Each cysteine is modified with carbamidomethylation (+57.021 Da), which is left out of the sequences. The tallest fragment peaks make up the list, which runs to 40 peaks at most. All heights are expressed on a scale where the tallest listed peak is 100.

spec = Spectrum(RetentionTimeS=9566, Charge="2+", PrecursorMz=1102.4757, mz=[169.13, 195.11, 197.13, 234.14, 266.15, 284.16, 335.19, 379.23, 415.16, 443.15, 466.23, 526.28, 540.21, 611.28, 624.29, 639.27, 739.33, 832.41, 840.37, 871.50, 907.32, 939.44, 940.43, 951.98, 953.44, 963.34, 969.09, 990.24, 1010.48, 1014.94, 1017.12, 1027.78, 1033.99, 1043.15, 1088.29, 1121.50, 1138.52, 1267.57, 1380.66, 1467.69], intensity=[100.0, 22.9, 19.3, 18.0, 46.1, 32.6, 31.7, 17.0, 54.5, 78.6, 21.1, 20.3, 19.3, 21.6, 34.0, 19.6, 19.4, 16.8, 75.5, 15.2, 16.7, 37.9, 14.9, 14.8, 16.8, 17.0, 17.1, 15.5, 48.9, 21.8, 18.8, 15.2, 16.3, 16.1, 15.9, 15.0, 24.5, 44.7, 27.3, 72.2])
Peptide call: (-17.03)-QDS(+79.97)FPVSLEQAVTDSAMTSK
Match confidence: high
Theoretical neutral mass: 2202.9392 Da | Mass error: -1.1 ppm | Share of listed intensity explained: 70% | Cleavages seen: 13 of 19 | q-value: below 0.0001 | Neutral mass: 2202.937 Da
Fragment ions: int PV-CO at 169.13, int PV at 197.13, y2 at 234.14, int PVS-H2O at 266.15, int PVS at 284.16, y3 at 335.19, b4-H3PO4 at 443.15, y4 at 466.23, int PVSLE at 526.28, b5-H3PO4 at 540.21, y6 at 624.29, b6-H3PO4 at 639.27, y7 at 739.33, y16++ at 832.41, y8 at 840.37, y9 at 939.44, y10 at 1010.48, y11-NH3 at 1121.50, y11 at 1138.52, y12 at 1267.57, y13 at 1380.66, y14 at 1467.69

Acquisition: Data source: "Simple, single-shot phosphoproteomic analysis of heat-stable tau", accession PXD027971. The study's record names Macaca mulatta and Rattus norvegicus. Sample conditions: material: dorsolateral prefrontal cortex; time: 25.3 years of age; age group: aged; extract: heat-stable fraction, TiO2 phosphopeptide enrichment. The protease here was trypsin. MS instrument: Q Exactive.